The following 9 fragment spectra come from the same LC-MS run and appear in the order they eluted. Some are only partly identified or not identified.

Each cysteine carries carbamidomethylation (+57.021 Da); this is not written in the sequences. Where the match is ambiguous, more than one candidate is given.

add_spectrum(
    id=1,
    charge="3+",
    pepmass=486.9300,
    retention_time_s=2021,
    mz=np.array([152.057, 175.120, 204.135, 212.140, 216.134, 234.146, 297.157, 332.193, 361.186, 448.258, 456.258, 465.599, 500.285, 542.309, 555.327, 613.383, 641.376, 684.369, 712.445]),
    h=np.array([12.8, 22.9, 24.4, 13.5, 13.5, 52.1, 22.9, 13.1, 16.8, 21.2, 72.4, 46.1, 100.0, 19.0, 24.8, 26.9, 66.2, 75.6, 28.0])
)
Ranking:
- RGELVEM(+15.99)KPAGAGK, very likely, 90%
Monoisotopic mass: 1457.7660 Da
Share of listed intensity explained: 56%
Fragment matches: 204.135 (y2); 297.157 (internal PAGA); 332.193 (y4); 456.258 (b4); 465.599 (prec-CH4SO³⁺); 500.285 (y6); 555.327 (b5); 684.369 (b6)

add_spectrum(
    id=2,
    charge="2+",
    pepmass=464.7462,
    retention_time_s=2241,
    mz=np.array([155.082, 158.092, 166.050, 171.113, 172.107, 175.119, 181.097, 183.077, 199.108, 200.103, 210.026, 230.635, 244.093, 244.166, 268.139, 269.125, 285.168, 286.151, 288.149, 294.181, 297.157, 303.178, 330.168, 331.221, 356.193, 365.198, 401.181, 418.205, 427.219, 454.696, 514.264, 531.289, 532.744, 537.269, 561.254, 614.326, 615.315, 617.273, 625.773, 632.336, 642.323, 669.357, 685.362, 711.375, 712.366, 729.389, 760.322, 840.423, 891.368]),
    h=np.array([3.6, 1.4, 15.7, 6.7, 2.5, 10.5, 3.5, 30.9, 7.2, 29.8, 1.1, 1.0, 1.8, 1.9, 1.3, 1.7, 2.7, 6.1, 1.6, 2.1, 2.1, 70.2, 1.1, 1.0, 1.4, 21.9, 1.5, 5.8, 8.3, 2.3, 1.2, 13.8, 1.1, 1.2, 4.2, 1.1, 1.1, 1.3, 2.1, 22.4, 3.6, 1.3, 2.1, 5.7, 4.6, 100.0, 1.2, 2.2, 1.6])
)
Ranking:
- AQPTLDQR, near certain, 99%
Monoisotopic mass: 927.4774 Da
Share of listed intensity explained: 87%
Fragment matches: 158.092 (y1-NH3); 171.113 (internal PT-CO); 172.107 (a2); 175.119 (y1); 181.097 (internal PT-H2O); 183.077 (b2-NH3); 199.108 (internal PT); 200.103 (b2); 244.093 (internal DQ); 285.168 (y2-H2O); 286.151 (y2-NH3); 297.157 (b3); 303.178 (y2); 330.168 (internal TLD); 356.193 (y6-H2O²⁺); 365.198 (y6²⁺); 401.181 (y3-NH3); 418.205 (y3); 427.219 (internal PTLD); 514.264 (y4-NH3); 531.289 (y4); 614.326 (y5-H2O); 615.315 (y5-NH3); 632.336 (y5); 711.375 (y6-H2O); 712.366 (y6-NH3); 729.389 (y6); 840.423 (y7-NH3)

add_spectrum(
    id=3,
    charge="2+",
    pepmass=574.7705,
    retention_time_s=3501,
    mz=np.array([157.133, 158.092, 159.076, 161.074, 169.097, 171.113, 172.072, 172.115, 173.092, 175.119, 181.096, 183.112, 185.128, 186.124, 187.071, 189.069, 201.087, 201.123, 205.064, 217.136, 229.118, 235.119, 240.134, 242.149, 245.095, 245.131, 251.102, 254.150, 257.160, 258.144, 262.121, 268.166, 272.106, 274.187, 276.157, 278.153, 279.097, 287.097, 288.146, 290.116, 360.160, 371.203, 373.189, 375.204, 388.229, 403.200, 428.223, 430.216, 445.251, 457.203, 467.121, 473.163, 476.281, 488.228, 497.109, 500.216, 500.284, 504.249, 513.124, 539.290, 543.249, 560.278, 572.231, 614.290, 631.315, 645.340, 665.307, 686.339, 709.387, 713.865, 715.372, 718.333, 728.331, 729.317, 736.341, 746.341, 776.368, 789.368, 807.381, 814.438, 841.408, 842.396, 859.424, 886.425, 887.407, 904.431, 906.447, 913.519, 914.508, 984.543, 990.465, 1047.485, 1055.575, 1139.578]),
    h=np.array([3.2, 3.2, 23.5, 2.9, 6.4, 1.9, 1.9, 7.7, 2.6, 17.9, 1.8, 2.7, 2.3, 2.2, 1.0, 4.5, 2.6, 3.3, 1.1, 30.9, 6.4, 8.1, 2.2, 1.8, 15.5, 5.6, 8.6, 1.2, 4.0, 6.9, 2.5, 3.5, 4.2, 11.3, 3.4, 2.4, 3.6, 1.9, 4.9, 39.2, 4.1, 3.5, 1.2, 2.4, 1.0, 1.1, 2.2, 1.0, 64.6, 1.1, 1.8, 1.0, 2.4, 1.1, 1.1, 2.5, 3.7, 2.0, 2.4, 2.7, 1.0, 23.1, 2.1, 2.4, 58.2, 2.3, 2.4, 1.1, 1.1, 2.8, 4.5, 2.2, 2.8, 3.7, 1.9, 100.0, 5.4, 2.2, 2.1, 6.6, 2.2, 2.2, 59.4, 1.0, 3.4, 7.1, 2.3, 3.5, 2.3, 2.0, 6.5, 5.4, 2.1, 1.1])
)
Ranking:
- TGMLDADGNVR, near certain, 99%
Monoisotopic mass: 1147.5292 Da
Share of listed intensity explained: 74%
Fragment matches: 158.092 (y1-NH3); 159.076 (b2); 161.074 (internal GM-CO); 172.072 (internal GN); 175.119 (y1); 187.071 (internal DA); 189.069 (internal GM); 201.123 (internal LD-CO); 217.136 (internal ML-CO); 229.118 (internal LD); 245.131 (internal ML); 257.160 (y2-NH3); 262.121 (a3); 272.106 (b3-H2O); 274.187 (y2); 287.097 (internal DGN); 290.116 (b3); 360.160 (internal MLD); 371.203 (y3-NH3); 375.204 (a4); 388.229 (y3); 403.200 (b4); 428.223 (y4-NH3); 430.216 (y8²⁺); 445.251 (y4); 500.216 (b5-H2O); 543.249 (y5-NH3); 560.278 (y5); 614.290 (y6-NH3); 631.315 (y6); 728.331 (y7-H2O); 729.317 (y7-NH3); 746.341 (y7); 841.408 (y8-H2O); 842.396 (y8-NH3); 859.424 (y8); 990.465 (y9); 1047.485 (y10)
Likely interfering peptide: HPAVMEAAVVARPDEK, charge 3, m/z 573.97; its peaks: 235.119 (b2); 276.157 (y2); 665.307 (b6); 715.372 (y6); 736.341 (b7); 807.381 (b8); 814.438 (y7); 906.447 (b9); 984.543 (y9); 1055.575 (y10)

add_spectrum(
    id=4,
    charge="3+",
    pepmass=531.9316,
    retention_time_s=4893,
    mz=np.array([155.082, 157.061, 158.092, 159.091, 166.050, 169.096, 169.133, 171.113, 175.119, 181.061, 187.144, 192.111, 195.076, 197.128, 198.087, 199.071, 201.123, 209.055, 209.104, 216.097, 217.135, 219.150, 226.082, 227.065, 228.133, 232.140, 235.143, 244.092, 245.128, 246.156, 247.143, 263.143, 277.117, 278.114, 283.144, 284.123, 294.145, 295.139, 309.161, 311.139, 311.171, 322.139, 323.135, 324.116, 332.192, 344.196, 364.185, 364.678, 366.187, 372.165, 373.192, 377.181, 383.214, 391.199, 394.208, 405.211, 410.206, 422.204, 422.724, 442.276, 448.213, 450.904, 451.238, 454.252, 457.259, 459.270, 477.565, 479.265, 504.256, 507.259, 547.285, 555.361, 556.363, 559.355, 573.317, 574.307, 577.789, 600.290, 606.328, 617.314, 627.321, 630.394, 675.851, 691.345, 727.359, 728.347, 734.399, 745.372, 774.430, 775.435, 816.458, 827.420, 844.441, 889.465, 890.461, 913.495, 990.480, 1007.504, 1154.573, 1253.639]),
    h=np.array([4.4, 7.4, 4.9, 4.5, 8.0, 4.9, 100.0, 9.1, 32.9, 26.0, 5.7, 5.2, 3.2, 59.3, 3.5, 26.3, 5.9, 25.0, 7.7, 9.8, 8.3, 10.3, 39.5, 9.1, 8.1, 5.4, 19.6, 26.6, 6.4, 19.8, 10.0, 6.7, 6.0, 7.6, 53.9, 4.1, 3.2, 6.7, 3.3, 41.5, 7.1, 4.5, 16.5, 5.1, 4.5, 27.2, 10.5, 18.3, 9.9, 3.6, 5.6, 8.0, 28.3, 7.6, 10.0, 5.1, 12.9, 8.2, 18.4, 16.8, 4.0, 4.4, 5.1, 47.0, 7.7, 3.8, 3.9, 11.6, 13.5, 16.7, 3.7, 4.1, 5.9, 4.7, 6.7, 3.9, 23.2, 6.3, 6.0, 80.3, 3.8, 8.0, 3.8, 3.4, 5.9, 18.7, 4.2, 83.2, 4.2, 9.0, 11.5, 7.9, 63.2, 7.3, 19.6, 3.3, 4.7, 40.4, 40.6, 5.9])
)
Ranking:
- ENPVFYVQYAHAR, near certain, 99%
Monoisotopic mass: 1592.7736 Da
Share of listed intensity explained: 73%
Fragment matches: 158.092 (y1-NH3); 169.133 (internal PV-CO); 175.119 (y1); 192.111 (y3²⁺); 197.128 (internal PV); 209.104 (internal AH); 216.097 (a2); 219.150 (internal VF-CO); 226.082 (b2-H2O); 227.065 (b2-NH3); 228.133 (internal VQ); 244.092 (b2); 246.156 (y2); 247.143 (internal VF); 283.144 (internal FY-CO); 309.161 (y5²⁺); 311.139 (internal FY); 311.171 (internal NPV); 323.135 (b3-H2O); 324.116 (b3-NH3); 344.196 (internal PVF); 364.678 (y6-NH3²⁺); 366.187 (y3-NH3); 372.165 (internal YAH); 373.192 (y6²⁺); 383.214 (y3); 391.199 (internal YVQ); 410.206 (internal VFY); 422.204 (b4-H2O); 422.724 (y7²⁺); 450.904 (y11³⁺); 451.238 (y11³⁺ 13C); 454.252 (y4); 504.256 (y8²⁺); 507.259 (internal PVFY); 577.789 (y9²⁺); 600.290 (y5-NH3); 606.328 (internal PVFYV); 617.314 (y5); 627.321 (y10²⁺); 675.851 (y11²⁺); 728.347 (y6-NH3); 745.372 (y6); 827.420 (y7-NH3); 844.441 (y7); 990.480 (y8-NH3); 1007.504 (y8); 1154.573 (y9); 1253.639 (y10)

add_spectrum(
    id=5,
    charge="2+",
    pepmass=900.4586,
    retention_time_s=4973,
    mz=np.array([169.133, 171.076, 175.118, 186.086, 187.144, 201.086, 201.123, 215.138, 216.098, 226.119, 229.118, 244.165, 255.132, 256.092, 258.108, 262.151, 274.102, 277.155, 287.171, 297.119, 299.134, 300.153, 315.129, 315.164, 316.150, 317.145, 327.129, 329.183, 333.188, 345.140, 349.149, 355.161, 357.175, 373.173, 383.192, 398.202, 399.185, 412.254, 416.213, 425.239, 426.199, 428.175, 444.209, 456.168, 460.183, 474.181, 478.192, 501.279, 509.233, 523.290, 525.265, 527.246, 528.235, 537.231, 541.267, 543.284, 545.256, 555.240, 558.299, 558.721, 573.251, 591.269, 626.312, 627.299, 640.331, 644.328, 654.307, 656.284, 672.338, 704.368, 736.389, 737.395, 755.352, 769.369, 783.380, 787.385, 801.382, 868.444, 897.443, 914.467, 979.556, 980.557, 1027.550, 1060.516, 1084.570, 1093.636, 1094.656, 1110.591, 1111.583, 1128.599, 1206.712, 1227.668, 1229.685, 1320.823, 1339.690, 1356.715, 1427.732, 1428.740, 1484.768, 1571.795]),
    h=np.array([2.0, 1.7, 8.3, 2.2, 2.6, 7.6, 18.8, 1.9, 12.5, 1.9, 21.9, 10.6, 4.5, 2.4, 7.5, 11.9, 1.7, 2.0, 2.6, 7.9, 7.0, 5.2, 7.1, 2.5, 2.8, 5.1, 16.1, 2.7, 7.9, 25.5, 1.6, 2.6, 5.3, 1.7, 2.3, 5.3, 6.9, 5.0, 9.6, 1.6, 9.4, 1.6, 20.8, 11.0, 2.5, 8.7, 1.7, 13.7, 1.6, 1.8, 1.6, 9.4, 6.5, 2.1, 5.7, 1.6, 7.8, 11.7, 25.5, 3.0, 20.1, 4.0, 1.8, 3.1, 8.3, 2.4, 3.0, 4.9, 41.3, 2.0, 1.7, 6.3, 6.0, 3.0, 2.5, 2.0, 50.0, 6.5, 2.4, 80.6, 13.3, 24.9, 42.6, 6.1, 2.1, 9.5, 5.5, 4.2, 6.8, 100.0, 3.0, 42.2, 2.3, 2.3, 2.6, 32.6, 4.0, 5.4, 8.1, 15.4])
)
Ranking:
- VESGAEVTILENGPAASR, near certain, 99%
Monoisotopic mass: 1798.9061 Da
Share of listed intensity explained: 64%
Fragment matches: 175.118 (y1); 187.144 (internal TI-CO); 201.086 (internal AE); 201.123 (a2); 215.138 (internal TI); 216.098 (internal SGA); 226.119 (internal GPA); 229.118 (b2); 256.092 (internal ESG-H2O); 258.108 (internal GAE); 262.151 (y2); 274.102 (internal ESG); 300.153 (internal AEV); 316.150 (b3); 333.188 (y3); 345.140 (internal ESGA); 355.161 (b4-H2O); 357.175 (internal LEN); 373.173 (b4); 416.213 (a5); 426.199 (b5-H2O); 444.209 (b5); 501.279 (y5); 541.267 (y6-NH3); 545.256 (a6); 555.240 (b6-H2O); 558.299 (y6); 573.251 (b6); 654.307 (b7-H2O); 672.338 (y7); 755.352 (b8-H2O); 783.380 (y8-H2O); 801.382 (y8); 868.444 (b9-H2O); 897.443 (y9-NH3); 914.467 (y9); 1027.550 (y10); 1110.591 (y11-H2O); 1111.583 (y11-NH3); 1227.668 (y12); 1339.690 (y13-NH3); 1356.715 (y13); 1427.732 (y14); 1428.740 (y14 13C); 1484.768 (y15); 1571.795 (y16)

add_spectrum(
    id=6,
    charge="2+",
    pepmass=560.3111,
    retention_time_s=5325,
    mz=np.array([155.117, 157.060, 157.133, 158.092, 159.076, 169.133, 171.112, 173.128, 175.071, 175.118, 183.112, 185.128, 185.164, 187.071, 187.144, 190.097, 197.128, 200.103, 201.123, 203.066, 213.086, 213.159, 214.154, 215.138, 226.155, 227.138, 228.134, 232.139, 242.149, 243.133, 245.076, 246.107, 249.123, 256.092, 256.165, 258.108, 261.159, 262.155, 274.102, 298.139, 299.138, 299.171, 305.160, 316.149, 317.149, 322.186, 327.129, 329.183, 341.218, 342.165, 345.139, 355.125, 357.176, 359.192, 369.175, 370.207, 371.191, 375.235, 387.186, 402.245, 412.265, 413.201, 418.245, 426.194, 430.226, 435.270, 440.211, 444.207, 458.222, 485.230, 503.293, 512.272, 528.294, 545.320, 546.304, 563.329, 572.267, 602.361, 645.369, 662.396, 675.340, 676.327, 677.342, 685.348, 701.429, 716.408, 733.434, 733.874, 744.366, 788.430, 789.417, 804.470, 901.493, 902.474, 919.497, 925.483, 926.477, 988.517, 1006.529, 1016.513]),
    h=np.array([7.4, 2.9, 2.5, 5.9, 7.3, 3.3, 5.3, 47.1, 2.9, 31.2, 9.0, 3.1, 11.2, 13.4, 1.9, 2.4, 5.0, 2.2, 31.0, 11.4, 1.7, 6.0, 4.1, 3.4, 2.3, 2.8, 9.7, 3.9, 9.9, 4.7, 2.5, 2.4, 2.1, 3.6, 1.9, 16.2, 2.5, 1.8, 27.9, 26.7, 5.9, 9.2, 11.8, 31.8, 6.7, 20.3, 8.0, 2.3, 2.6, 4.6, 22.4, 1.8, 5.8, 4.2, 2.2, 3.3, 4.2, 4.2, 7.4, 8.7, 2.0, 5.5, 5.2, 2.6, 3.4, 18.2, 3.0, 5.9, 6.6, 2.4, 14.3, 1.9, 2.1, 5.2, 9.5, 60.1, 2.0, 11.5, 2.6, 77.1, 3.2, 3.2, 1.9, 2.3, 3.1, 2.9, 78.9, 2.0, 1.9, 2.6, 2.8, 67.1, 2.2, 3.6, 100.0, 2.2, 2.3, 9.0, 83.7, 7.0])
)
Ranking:
- LSDAAVQIFR, near certain, 99%
Monoisotopic mass: 1118.6084 Da
Share of listed intensity explained: 82%
Fragment matches: 158.092 (y1-NH3); 159.076 (internal DA-CO); 171.112 (internal AV); 173.128 (a2); 175.071 (internal SD-CO); 175.118 (y1); 183.112 (b2-H2O); 187.071 (internal DA); 201.123 (b2); 203.066 (internal SD); 214.154 (internal QI-CO); 228.134 (internal VQ); 242.149 (internal QI); 256.092 (internal SDA-H2O); 258.108 (internal DAA); 261.159 (internal IF); 274.102 (internal SDA); 298.139 (b3-H2O); 299.171 (internal AVQ); 305.160 (y2-NH3); 316.149 (b3); 322.186 (y2); 341.218 (internal VQI); 345.139 (internal SDAA); 357.176 (internal DAAV); 359.192 (a4); 369.175 (b4-H2O); 370.207 (internal AAVQ); 387.186 (b4); 418.245 (y3-NH3); 430.226 (a5); 435.270 (y3); 440.211 (b5-H2O); 458.222 (b5); 545.320 (y4-H2O); 546.304 (y4-NH3); 563.329 (y4); 645.369 (y5-NH3); 662.396 (y5); 685.348 (b7); 716.408 (y6-NH3); 733.434 (y6); 804.470 (y7); 901.493 (y8-H2O); 902.474 (y8-NH3); 919.497 (y8); 988.517 (y9-H2O); 1006.529 (y9)

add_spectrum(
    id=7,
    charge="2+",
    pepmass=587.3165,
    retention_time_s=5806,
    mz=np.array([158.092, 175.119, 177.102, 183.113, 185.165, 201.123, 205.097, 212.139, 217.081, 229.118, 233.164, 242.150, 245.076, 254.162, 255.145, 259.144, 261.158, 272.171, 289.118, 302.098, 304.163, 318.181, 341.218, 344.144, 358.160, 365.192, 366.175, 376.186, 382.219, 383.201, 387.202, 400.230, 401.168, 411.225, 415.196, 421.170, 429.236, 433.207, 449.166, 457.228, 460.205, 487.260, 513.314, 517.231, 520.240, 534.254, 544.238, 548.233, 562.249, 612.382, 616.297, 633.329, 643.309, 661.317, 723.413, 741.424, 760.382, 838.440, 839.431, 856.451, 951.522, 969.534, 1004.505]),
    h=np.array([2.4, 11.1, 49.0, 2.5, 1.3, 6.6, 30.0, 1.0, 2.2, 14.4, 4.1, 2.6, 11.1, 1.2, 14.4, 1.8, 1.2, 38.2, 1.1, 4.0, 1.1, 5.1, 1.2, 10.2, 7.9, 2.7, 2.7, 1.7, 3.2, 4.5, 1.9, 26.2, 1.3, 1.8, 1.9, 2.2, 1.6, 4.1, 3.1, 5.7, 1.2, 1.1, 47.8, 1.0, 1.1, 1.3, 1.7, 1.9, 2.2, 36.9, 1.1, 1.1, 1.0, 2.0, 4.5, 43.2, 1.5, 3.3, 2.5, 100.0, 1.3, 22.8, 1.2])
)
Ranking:
- GFIDEVIQPR, near certain, 99%
Monoisotopic mass: 1172.6190 Da
Share of listed intensity explained: 93%
Fragment matches: 158.092 (y1-NH3); 175.119 (y1); 177.102 (a2); 201.123 (internal ID-CO); 205.097 (b2); 217.081 (internal DE-CO); 229.118 (internal ID); 233.164 (internal FI-CO); 242.150 (internal IQ); 245.076 (internal DE); 254.162 (y2-H2O); 255.145 (y2-NH3); 261.158 (internal FI); 272.171 (y2); 318.181 (b3); 341.218 (internal VIQ); 344.144 (internal DEV); 358.160 (internal IDE); 376.186 (internal FID); 382.219 (y3-H2O); 383.201 (y3-NH3); 400.230 (y3); 415.196 (b4-H2O); 433.207 (b4); 457.228 (internal IDEV); 513.314 (y4); 534.254 (a5); 544.238 (b5-H2O); 562.249 (b5); 612.382 (y5); 643.309 (b6-H2O); 661.317 (b6); 723.413 (y6-H2O); 741.424 (y6); 838.440 (y7-H2O); 839.431 (y7-NH3); 856.451 (y7); 951.522 (y8-H2O); 969.534 (y8)

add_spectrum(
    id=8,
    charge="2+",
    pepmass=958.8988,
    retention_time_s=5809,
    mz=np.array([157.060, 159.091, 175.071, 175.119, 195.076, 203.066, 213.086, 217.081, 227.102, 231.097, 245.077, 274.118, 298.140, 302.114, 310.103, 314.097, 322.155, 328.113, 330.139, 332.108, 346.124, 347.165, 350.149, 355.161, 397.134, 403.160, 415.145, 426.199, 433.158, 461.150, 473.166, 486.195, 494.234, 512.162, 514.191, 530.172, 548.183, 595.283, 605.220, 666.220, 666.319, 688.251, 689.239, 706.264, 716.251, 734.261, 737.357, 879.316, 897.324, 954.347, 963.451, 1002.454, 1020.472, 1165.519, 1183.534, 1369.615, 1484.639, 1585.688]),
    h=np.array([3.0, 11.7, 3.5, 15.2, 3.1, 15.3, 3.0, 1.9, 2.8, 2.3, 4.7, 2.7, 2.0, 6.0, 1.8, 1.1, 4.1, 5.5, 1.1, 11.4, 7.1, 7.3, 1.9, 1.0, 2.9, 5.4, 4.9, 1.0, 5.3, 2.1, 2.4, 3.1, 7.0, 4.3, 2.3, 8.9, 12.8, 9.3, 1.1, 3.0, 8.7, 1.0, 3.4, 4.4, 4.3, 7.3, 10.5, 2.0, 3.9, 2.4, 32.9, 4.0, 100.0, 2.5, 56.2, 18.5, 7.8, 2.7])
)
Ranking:
- SDETDWYGPEAATFGDR, near certain, 99%
Monoisotopic mass: 1915.7861 Da
Share of listed intensity explained: 93%
Fragment matches: 159.091 (imm. W); 175.071 (a2); 175.119 (y1); 203.066 (b2); 213.086 (internal ET-H2O); 217.081 (internal TD); 227.102 (internal PE); 231.097 (internal ET); 245.077 (internal DE); 274.118 (internal DW-CO); 298.140 (internal PEA); 302.114 (internal DW); 314.097 (b3-H2O); 322.155 (internal WY-CO); 328.113 (internal DET-H2O); 330.139 (y3-NH3); 332.108 (b3); 346.124 (internal DET); 347.165 (y3); 350.149 (internal WY); 355.161 (internal GPEA); 403.160 (internal TDW); 415.145 (b4-H2O); 433.158 (b4); 461.150 (internal DETD); 494.234 (y4); 530.172 (b5-H2O); 548.183 (b5); 595.283 (y5); 666.319 (y6); 706.264 (a6); 716.251 (b6-H2O); 734.261 (b6); 737.357 (y7); 879.316 (b7-H2O); 897.324 (b7); 954.347 (b8); 963.451 (y9); 1002.454 (y10-H2O); 1020.472 (y10); 1165.519 (y11-H2O); 1183.534 (y11); 1369.615 (y12); 1484.639 (y13); 1585.688 (y14)

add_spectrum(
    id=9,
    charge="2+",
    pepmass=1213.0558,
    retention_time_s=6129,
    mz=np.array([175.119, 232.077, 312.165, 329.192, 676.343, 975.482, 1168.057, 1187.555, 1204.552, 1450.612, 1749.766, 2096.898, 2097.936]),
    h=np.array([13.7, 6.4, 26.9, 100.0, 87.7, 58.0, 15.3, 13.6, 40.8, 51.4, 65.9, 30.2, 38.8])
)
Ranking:
- GCTFCNIATGRPDALDAFEPGR, toss-up, 60%
Fragment matches: 175.119 (y1); 312.165 (y3-NH3); 329.192 (y3); 676.343 (y6); 975.482 (y9); 1187.555 (y11); 1204.552 (prec-NH3²⁺); 1450.612 (b13); 1749.766 (b16); 2096.898 (b19)

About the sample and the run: Species listed for the study: Alteromonas macleodii and Ruegeria pomeroyi DSS-3. Protein extracts, tryptic digest; trap and C18 Reprosil-Gold nanoLC column, 190 min formic acid/acetonitrile gradient; Orbitrap Fusion, orbitrap MS1 at 240000 resolution, data-dependent ion-trap MS/MS, label-free. Recorded for this sample: strain: DSS-3; material: cells; medium: acetate. Proteins were subjected to digestion with trypsin. Acquired on Orbitrap Fusion.